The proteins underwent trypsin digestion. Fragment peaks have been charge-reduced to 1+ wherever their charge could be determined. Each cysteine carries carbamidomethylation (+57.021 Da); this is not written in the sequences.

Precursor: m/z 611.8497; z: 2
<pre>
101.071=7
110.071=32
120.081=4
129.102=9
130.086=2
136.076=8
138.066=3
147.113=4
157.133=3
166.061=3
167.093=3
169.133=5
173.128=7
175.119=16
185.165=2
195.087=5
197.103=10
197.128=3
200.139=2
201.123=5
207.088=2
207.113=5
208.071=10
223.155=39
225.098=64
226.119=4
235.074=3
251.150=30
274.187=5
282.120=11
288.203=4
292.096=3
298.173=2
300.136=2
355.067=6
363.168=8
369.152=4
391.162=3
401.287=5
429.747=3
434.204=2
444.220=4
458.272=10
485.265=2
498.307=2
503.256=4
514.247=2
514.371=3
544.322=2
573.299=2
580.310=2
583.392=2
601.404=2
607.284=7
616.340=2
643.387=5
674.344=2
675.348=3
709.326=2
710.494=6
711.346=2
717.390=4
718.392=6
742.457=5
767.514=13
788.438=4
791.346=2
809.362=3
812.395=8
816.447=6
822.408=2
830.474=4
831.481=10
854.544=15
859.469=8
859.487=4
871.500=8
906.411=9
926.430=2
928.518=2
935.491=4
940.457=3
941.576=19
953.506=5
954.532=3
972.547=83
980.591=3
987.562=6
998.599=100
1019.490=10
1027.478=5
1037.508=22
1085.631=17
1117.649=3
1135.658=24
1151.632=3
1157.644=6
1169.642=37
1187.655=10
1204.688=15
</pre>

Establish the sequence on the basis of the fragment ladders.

Precursor at m/z 611.8497 and 2+, hence neutral mass 1221.685 Da.

Take water plus a proton (19.018) as the start and read the y series from the C-terminus:
y1 175.119: +156.101 = R
y2 288.203: +113.084 = L/I
y3 401.287: +113.084 = L/I
y4 514.371: +113.084 = L/I
y6 710.494: +196.123 = a gap (could be P + V, in either order)
y7 767.514: +57.020 = G
y8 854.544: +87.030 = S
y9 941.576: +87.032 = S
y10 998.599: +57.023 = G
y11 1135.658: +137.059 = H
From the last y ion to the whole peptide (MH+): 87.03 = S

b ladder from the N-terminus, baseline proton = 1.007:
b2 225.098: +224.091 = a gap (could be H + S, in either order)
b3 282.120: +57.022 = G
b4 369.152: +87.032 = S
b ion 709.326: +340.174 = a gap of unknown composition
b ion 822.408: +113.082 = L/I
b ion 935.491: +113.083 = L/I
Last b -> MH+ - H2O (whole peptide): 269.19 = a gap (could be L/I + R, in either order)

What the steps support is SHGSSG<196.123>LLLR; they leave the rest open. Leu and Ile weigh the same, so both are written L.

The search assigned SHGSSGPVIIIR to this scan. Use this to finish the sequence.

PV weighs 196.121, for the gap of 196.123.
Whole peptide: calculated 1221.683 Da, measured 1221.685.

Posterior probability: 99%
Peak assignments: y1 175.119, y2 288.203, y3 401.287, y4 514.371, y6 710.494, y7 767.514, y8 854.544, y9 941.576, y10 998.599, y11 1135.658, b2 225.098, b3 282.120, b4 369.152, b8 709.326, b9 822.408, b10 935.491, y10-H2O 980.591, y11-H2O 1117.649, b2-H2O 207.088, a2 197.103, H immonium 110.071